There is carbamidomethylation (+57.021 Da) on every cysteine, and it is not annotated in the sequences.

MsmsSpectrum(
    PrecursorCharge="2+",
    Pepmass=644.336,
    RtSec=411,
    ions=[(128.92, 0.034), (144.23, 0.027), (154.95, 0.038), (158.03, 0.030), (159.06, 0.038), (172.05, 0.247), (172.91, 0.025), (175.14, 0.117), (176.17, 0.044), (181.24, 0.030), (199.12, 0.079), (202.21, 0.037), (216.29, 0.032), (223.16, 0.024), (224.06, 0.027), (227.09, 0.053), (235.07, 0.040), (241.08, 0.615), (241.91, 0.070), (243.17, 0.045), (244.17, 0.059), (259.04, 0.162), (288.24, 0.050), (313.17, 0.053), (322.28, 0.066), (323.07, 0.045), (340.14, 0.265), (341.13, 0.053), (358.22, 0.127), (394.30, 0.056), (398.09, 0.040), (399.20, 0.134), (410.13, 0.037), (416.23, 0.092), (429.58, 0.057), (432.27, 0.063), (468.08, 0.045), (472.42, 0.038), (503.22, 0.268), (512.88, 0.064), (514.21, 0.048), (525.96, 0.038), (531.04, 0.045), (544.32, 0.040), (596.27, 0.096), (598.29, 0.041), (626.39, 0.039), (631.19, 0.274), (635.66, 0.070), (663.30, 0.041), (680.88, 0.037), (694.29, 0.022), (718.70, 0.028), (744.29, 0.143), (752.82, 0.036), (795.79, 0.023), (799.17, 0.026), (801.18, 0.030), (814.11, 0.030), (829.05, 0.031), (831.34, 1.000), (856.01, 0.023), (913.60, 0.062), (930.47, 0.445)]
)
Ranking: {"NGSVVSLQSPGSR": 0.99}
Elemental formula: C52H90N18O20; Theoretical neutral mass: 1286.6579 Da; Matched intensity: 67%; Measured neutral mass: 1286.657 Da
Labelled peaks:
mz,ion
175.14,y1
416.23,y4
503.22,y5
631.19,y6
744.29,y7
831.34,y8
930.47,y9
172.05,b2
259.04,b3
358.22,b4
544.32,b6
158.03,y1-NH3
244.17,y2-H2O
399.20,y4-NH3
154.95,b2-NH3
241.08,b3-H2O
340.14,b4-H2O

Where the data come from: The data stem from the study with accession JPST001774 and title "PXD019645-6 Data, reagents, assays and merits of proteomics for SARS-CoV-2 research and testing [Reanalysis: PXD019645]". The peptides come from proteins digested with trypsin. The mass spectrometer was Orbitrap Fusion Lumos. Fragments were measured at unit resolution, so match them within 0.5 m/z.